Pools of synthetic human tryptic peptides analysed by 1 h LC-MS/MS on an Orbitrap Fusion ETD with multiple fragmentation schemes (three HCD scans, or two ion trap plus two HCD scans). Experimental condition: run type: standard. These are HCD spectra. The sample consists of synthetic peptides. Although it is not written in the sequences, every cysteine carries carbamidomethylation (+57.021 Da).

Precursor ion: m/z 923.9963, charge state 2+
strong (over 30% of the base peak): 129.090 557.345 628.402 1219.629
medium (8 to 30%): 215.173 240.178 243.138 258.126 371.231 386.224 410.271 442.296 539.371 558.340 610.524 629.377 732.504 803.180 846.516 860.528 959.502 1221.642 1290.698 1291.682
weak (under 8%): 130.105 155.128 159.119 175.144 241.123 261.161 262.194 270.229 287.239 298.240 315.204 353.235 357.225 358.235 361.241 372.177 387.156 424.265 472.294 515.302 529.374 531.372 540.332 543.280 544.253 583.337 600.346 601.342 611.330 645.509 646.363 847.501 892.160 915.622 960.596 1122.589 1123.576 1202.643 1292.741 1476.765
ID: LEKWAPYLNSNGLVSR (confidence 0.90)
Mods: none
Mass error: +2.3 ppm
Matched intensity: 24%
Peak annotations: y11 (1219.629) | y12 (1290.698) | b3 (371.231) | b2 (243.138) | b10 (1202.643) | y10 (1122.589) | y13 (1476.765) | b5-NH3 (611.330)